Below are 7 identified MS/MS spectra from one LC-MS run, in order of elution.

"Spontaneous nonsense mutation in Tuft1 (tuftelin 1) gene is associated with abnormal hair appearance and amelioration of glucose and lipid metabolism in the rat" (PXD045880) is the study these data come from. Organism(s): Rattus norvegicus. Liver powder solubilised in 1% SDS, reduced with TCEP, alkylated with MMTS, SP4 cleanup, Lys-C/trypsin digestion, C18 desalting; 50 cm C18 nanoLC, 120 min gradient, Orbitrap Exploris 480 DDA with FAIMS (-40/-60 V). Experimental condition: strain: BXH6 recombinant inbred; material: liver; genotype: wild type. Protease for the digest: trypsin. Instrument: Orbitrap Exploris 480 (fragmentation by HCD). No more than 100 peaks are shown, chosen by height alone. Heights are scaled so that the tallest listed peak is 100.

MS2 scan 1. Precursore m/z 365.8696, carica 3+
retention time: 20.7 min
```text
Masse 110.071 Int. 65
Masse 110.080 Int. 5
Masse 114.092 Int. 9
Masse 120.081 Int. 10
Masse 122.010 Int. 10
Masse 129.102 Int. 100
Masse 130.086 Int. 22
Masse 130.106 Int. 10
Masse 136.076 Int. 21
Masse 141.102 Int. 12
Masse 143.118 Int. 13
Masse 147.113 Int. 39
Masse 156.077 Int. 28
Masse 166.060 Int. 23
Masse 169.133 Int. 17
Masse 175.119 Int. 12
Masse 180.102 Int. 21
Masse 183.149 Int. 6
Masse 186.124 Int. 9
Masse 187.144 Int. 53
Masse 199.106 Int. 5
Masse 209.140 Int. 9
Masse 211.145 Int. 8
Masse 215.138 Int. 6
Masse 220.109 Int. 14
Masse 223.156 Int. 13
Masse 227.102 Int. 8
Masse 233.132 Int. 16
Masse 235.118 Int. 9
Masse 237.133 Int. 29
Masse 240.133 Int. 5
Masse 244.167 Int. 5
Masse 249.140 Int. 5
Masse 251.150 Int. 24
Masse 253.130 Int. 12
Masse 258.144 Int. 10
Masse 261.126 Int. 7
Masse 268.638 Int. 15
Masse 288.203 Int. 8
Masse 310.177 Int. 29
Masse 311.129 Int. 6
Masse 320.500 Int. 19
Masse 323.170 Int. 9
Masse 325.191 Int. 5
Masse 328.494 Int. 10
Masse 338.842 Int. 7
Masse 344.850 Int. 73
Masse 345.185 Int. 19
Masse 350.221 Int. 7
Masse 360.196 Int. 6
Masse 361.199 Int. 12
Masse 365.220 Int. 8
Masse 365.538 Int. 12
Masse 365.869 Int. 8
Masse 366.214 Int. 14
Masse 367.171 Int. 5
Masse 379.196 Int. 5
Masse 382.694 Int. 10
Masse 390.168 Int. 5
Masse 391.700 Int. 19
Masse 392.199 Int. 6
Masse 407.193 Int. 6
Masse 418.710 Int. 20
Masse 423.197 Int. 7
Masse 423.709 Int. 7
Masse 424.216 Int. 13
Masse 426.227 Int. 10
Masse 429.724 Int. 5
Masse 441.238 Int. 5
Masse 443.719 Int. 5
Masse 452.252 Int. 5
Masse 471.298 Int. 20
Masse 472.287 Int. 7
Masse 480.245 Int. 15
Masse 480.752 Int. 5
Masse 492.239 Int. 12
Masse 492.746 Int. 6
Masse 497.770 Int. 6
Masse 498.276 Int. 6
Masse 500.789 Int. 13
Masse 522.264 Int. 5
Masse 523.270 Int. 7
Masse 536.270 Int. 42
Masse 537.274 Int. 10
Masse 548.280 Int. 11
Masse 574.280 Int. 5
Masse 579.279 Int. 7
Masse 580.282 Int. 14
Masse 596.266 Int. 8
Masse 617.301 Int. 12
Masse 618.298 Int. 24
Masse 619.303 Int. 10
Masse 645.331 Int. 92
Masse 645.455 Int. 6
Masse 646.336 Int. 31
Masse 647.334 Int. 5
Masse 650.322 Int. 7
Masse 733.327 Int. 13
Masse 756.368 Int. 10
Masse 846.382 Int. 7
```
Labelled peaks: 175.119 is y1 +R, 360.196 is y3 +GQ, 548.280 is y5 +ST, 645.331 is y6 +P, 323.170 is y6²⁺, 391.700 is y7²⁺ +H, 441.238 is y8²⁺ +V, 497.770 is y9²⁺ +L, 215.138 is b2 +TL, 382.694 is y7-H2O²⁺, 187.144 is a2, 365.869 is parent³⁺, 350.221 is internal-LVH, 423.197 is internal-HPST, 110.071 is immonium H, 392.199 is y7²⁺ iso1, 498.276 is y9²⁺ iso1, 646.336 is y6 iso1, 647.334 is y6 iso2
Leading candidate: TLVHPSTGQR
Confidence: almost certain
Lower-ranked matches: nothing close
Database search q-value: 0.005
Precursor neutral mass: 1094.587 Da
Order taken from the database: S6-T7, G8-Q9

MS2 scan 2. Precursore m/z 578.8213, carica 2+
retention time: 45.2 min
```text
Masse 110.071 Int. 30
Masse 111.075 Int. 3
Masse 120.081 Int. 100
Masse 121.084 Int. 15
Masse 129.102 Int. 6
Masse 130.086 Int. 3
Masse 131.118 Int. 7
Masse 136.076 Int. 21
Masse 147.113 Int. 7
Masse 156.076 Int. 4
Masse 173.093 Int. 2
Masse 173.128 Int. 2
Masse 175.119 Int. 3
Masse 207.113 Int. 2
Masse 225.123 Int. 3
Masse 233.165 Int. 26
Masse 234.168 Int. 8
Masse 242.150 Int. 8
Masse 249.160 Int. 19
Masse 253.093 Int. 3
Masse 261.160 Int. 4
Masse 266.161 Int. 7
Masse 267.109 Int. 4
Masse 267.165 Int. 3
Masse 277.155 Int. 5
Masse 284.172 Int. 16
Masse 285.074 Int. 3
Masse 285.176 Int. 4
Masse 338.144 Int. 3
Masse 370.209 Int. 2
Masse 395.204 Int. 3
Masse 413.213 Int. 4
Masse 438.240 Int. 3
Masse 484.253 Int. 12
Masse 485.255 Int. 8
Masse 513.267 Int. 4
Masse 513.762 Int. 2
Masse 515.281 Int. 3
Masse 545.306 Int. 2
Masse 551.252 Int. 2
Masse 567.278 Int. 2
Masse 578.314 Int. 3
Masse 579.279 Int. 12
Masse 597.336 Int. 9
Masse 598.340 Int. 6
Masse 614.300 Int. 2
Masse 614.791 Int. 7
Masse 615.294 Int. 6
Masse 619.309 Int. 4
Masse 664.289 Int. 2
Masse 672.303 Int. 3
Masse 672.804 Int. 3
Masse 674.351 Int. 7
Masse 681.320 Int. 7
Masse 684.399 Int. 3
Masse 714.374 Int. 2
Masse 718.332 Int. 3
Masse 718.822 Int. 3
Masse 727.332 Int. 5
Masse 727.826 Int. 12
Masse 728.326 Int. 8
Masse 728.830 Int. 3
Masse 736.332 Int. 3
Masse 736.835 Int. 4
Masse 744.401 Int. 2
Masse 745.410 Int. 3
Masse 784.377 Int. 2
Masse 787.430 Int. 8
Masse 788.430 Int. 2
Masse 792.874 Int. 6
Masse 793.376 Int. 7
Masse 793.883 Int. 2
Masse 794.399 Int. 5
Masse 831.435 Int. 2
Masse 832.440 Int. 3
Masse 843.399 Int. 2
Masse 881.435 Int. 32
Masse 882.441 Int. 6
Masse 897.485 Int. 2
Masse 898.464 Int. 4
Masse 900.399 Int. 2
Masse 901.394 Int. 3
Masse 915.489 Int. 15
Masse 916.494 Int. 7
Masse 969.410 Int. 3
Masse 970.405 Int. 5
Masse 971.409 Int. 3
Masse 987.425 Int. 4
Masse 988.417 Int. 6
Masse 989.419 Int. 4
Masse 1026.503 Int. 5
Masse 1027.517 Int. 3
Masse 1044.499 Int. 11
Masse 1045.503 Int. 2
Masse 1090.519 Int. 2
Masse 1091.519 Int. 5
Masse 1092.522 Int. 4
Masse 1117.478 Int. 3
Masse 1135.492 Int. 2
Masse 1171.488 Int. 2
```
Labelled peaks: 175.119 is y1 +R, 545.306 is y4 +EQL, 674.351 is y5 +E, 787.430 is y6 +L, 915.489 is y7 +Q, 242.150 is b2 +LQ, 370.209 is b3 +Q, 897.485 is y7-H2O, 898.464 is y7-NH3, 513.267 is y8-H2O²⁺, 225.123 is b2-NH3, 788.430 is y6 iso1, 916.494 is y7 iso1
Leading candidate: LQQLEEQLR
Confidence: highly likely
Lower-ranked matches: nothing close
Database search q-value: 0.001
Precursor neutral mass: 1155.628 Da
Order taken from the database: L1-Q2, E6-L8

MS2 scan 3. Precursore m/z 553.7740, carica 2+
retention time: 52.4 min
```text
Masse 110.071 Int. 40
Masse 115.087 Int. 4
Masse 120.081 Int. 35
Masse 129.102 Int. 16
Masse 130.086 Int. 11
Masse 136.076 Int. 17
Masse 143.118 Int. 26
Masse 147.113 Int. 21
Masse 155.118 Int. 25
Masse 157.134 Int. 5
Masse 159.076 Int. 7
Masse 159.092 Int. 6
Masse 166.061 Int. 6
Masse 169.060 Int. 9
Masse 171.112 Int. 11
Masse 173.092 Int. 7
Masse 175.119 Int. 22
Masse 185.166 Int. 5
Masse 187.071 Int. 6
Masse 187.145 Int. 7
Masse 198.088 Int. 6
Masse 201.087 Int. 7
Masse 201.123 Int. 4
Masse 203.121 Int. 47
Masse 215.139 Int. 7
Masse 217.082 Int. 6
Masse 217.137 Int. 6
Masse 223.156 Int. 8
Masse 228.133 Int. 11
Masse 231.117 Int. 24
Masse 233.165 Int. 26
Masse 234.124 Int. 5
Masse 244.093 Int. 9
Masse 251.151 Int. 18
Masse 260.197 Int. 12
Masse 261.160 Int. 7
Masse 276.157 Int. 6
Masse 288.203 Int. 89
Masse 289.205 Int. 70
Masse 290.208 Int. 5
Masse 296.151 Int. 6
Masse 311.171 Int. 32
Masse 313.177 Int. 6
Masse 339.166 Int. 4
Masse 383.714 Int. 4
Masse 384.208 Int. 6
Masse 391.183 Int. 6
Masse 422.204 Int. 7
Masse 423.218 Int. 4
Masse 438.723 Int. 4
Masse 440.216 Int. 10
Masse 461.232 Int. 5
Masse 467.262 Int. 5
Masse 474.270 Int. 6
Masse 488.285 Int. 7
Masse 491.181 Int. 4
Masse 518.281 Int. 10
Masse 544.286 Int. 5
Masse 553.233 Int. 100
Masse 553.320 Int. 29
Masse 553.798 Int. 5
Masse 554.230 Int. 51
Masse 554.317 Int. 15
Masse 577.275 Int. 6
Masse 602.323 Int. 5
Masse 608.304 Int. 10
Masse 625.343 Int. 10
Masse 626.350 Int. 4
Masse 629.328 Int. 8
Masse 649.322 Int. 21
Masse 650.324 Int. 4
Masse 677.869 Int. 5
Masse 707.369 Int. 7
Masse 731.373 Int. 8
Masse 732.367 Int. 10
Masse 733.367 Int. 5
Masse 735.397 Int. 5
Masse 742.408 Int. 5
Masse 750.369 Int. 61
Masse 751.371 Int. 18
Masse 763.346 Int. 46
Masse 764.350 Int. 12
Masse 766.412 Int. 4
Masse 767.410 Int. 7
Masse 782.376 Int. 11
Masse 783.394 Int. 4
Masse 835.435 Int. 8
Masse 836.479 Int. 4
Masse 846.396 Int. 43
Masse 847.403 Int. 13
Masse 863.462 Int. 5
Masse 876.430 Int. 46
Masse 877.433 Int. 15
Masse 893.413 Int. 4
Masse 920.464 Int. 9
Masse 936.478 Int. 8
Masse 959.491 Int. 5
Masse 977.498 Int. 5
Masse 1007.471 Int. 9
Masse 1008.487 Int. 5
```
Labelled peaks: 147.113 is y1 +K, 260.197 is y2 +L, 518.281 is y4 +EE, 649.322 is y5 +M, 750.369 is y6 +T, 863.462 is y7 +I, 977.498 is y9 +GG, 187.071 is b2 +EG, 244.093 is b3 +G, 129.102 is y1-H2O, 130.086 is y1-NH3, 959.491 is y9-H2O, 169.060 is b2-H2O, 339.166 is b4-H2O, 440.216 is b5-H2O, 159.076 is a2, 650.324 is y5 iso1, 751.371 is y6 iso1
Leading candidate: EGGITMEELK
Confidence: almost certain
Lower-ranked matches: nothing close
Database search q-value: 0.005
Precursor neutral mass: 1105.533 Da
Order taken from the database: none

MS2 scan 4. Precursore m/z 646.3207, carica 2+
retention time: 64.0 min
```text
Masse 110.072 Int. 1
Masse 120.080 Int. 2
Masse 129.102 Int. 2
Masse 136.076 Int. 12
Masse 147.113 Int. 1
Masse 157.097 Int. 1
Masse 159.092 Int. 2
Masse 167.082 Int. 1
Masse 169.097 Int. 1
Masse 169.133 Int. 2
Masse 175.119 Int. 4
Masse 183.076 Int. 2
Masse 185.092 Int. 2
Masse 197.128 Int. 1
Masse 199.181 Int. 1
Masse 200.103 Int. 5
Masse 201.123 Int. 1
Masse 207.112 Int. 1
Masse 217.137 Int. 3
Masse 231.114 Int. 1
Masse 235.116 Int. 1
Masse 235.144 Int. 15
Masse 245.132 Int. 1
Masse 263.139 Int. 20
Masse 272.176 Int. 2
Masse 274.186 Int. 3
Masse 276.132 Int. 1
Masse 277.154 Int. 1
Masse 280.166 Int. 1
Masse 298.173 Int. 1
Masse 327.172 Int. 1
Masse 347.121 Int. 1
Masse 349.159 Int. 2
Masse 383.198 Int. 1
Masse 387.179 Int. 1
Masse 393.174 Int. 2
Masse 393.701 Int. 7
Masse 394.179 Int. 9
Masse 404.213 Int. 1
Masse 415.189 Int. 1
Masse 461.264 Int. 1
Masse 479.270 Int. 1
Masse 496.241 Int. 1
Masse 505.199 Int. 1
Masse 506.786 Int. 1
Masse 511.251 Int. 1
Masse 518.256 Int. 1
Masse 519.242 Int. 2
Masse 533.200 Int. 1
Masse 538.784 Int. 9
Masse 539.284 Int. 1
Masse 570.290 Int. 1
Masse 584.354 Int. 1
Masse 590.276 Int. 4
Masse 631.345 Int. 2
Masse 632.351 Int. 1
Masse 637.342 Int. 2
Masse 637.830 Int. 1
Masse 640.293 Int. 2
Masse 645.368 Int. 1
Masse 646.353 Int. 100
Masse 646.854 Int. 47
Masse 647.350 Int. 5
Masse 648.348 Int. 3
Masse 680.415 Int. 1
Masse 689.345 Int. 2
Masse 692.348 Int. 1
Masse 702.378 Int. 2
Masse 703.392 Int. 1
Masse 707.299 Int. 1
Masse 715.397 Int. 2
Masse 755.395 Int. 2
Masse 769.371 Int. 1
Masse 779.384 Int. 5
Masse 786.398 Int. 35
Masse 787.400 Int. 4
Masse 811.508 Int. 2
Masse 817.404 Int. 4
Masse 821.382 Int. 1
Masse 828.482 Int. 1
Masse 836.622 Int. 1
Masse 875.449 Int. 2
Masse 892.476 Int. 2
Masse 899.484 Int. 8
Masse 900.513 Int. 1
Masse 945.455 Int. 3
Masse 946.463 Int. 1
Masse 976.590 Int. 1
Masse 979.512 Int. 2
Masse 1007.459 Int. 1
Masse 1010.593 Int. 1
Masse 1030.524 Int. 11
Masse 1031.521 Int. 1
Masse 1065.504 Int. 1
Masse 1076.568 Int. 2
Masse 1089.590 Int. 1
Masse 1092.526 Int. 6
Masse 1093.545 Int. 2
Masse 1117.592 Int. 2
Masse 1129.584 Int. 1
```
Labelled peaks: 175.119 is y1 +R, 274.186 is y2 +V, 518.256 is y4 +ED, 631.345 is y5 +L, 702.378 is y6 +A, 817.404 is y7 +D, 945.455 is y8 +Q, 1092.526 is y9 +F, 200.103 is b2 +AQ, 183.076 is b2-NH3, 120.080 is immonium F, 632.351 is y5 iso1, 946.463 is y8 iso1
Leading candidate: AQFQDALEDVR
Confidence: highly likely
Lower-ranked matches: nothing close
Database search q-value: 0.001
Precursor neutral mass: 1290.627 Da
Order taken from the database: A1-Q2, E8-D9
Probably co-isolated: YVMLPVADQEK [z=2] - 147.113 is y1, 263.139 is b2, 394.179 is b3, 404.213 is y3, 519.242 is y4, 590.276 is y5, 689.345 is y6, 786.398 is y7, 899.484 is y8, 1030.524 is y9, 1129.584 is y10

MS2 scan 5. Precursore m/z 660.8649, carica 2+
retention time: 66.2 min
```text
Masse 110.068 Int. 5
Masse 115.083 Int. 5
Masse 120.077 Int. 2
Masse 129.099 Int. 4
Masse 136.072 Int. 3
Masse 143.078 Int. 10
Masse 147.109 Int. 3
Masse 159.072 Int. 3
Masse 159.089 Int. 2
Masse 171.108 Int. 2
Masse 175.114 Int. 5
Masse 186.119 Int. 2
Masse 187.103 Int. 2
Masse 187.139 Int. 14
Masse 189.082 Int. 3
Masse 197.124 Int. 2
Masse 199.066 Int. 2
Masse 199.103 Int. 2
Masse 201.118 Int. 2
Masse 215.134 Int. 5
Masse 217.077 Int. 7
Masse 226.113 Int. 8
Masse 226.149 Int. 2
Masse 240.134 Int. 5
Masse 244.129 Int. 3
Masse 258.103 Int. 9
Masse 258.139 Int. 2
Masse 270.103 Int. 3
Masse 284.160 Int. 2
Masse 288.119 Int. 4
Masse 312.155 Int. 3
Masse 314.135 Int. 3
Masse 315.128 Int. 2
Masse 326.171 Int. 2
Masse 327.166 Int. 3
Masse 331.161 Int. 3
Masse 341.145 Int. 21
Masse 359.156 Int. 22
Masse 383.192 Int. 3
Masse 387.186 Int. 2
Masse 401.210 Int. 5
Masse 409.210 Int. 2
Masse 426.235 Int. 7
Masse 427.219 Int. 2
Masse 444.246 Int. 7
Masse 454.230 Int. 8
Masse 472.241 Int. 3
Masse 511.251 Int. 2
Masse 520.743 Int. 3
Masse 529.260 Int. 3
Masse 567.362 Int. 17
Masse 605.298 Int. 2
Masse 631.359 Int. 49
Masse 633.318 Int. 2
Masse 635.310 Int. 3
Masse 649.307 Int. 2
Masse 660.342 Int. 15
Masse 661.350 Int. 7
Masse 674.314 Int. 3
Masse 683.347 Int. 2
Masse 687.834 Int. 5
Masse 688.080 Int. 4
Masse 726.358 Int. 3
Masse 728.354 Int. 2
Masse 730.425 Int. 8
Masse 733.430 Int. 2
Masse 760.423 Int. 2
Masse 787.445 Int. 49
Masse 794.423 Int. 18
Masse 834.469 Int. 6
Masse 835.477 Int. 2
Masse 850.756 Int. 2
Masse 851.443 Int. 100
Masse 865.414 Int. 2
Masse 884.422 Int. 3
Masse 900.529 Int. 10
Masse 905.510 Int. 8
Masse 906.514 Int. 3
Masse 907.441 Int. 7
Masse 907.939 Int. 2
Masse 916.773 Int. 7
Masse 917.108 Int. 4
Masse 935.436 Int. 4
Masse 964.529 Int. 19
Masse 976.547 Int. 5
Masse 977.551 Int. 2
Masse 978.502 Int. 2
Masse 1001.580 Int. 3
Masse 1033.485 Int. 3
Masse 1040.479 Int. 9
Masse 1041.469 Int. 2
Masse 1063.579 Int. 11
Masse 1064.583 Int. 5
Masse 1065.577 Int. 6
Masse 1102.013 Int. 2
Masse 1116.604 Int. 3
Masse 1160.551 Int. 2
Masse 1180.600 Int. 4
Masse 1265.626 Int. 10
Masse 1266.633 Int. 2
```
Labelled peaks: 733.430 is y6, 834.469 is y7 +T, 905.510 is y8 +A, 976.547 is y9 +A, 1063.579 is y10 +S, 240.134 is b3-H2O, 327.166 is b4-H2O, 835.477 is y7 iso1, 906.514 is y8 iso1, 977.551 is y9 iso1, 1064.583 is y10 iso1
Leading candidate: ASVSAATSTWLVK
Confidence: highly likely
Lower-ranked matches: nothing close
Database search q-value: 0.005
Precursor neutral mass: 1319.715 Da
Order taken from the database: A1-V3, S8-K13
Probably co-isolated: AADTIGYPVM[+15.9949]IR [z=2] - 359.156 is b4, 472.241 is b5, 529.260 is b6, 631.359 is y5, 794.423 is y6, 851.443 is y7, 964.529 is y8, 1065.577 is y9, 1180.600 is y10

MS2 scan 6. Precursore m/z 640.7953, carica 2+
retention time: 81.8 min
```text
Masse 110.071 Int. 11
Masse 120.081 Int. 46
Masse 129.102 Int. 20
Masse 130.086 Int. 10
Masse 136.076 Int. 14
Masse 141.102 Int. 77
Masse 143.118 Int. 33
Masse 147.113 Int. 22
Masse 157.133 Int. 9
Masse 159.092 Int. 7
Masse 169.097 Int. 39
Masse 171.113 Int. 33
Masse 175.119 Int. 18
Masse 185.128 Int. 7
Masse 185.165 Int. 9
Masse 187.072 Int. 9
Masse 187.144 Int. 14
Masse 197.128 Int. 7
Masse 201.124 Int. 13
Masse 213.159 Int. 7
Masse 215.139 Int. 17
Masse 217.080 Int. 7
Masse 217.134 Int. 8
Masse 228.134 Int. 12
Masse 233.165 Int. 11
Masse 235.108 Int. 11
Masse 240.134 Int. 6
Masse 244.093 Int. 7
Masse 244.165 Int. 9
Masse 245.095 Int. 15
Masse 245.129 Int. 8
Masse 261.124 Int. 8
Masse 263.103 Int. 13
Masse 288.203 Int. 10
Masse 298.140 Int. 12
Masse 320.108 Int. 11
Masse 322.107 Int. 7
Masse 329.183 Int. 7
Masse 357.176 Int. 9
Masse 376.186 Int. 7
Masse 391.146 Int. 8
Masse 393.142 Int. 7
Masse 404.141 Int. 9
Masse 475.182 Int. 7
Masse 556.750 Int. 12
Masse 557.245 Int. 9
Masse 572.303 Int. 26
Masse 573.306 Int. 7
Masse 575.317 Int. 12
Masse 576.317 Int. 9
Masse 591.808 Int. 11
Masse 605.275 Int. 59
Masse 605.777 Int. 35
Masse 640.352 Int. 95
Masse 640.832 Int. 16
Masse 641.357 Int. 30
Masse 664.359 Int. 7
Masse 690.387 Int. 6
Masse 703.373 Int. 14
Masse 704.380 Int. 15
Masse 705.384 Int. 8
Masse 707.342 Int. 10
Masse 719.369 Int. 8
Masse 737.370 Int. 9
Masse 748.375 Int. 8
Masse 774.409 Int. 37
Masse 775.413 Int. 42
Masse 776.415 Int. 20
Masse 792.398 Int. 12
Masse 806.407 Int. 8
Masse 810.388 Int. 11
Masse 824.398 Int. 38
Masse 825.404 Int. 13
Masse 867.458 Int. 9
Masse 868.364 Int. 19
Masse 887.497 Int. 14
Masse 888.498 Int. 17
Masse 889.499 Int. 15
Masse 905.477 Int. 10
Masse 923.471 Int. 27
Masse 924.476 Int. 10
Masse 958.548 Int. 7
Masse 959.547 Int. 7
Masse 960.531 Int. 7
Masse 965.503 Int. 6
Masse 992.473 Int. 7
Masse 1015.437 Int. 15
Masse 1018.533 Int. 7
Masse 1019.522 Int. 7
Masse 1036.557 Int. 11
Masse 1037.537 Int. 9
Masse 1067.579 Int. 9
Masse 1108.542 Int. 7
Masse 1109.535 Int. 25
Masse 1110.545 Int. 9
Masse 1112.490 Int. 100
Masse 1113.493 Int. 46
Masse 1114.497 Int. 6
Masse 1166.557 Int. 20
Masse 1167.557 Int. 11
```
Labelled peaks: 147.113 is y1 +K, 572.303 is y5, 719.369 is y6 +F, 868.364 is y7 +C[+45.9877], 1015.437 is y8 +F, 1112.490 is y9 +P, 556.750 is y9²⁺, 605.275 is y10²⁺ +P, 169.097 is b2 +AP, 129.102 is y1-H2O, 130.086 is y1-NH3, 329.183 is y3-NH3, 141.102 is a2, 298.140 is internal-PEA, 120.081 is immonium F, 573.306 is y5 iso1, 605.777 is y10²⁺ iso1, 1113.493 is y9 iso1, 1114.497 is y9 iso2
Leading candidate: APPFC[+45.9877]FPEAQK
Confidence: almost certain
Lower-ranked matches: nothing close
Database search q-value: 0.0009
Precursor neutral mass: 1279.576 Da
Order taken from the database: P7-Q10

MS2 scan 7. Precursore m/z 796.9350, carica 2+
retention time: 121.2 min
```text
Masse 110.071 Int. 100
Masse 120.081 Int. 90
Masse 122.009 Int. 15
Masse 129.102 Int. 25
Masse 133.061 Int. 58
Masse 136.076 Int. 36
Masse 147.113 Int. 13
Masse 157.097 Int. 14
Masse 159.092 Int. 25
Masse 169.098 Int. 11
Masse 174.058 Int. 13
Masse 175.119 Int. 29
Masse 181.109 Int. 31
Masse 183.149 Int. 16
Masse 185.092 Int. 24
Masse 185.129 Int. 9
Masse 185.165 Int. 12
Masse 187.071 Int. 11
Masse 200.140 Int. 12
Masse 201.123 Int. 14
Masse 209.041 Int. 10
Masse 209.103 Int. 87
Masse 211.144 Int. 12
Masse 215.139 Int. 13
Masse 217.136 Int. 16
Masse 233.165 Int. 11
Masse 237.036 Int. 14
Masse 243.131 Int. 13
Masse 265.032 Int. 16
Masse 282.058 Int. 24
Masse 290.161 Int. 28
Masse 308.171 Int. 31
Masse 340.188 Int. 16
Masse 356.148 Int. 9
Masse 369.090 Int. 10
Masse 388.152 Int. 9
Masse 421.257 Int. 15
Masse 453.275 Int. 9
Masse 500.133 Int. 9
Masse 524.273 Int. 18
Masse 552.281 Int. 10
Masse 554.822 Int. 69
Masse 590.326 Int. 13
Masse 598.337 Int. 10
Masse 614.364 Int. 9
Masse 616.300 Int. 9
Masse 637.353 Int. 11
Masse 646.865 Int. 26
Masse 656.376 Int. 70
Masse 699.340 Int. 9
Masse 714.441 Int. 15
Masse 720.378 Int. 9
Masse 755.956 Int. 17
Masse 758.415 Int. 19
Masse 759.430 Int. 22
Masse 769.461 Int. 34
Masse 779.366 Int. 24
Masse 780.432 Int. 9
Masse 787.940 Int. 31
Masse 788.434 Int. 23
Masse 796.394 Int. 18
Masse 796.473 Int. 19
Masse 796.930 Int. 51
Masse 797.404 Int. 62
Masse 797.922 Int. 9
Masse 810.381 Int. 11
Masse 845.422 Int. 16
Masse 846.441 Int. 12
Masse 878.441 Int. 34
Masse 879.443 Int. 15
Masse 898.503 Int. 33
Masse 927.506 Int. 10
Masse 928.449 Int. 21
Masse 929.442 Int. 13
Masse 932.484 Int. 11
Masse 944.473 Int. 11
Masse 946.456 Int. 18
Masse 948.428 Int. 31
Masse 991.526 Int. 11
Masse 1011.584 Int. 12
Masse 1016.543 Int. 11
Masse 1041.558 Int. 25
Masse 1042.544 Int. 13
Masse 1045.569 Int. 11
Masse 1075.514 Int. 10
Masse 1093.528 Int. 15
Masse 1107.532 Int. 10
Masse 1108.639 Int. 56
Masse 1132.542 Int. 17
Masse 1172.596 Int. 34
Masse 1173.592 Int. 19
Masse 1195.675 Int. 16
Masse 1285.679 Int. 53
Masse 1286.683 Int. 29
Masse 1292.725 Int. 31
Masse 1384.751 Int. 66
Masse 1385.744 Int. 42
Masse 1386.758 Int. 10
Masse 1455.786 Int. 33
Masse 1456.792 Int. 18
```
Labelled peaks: 175.119 is y1 +R, 927.506 is y7, 1041.558 is y8 +N, 1172.596 is y9 +M, 1285.679 is y10 +L, 1384.751 is y11 +V, 1455.786 is y12 +A, 209.103 is b2 +HA, 308.171 is b3 +V, 421.257 is b4 +L, 290.161 is b3-H2O, 181.109 is a2, 796.930 is parent²⁺, 110.071 is immonium H, 120.081 is immonium F, 1173.592 is y9 iso1, 1286.683 is y10 iso1, 1385.744 is y11 iso1, 1386.758 is y11 iso2, 1456.792 is y12 iso1
Leading candidate: HAVLMNFLFTMLR
Confidence: highly likely
Lower-ranked matches: nothing close
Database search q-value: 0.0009
Precursor neutral mass: 1591.855 Da
Order taken from the database: F7-L12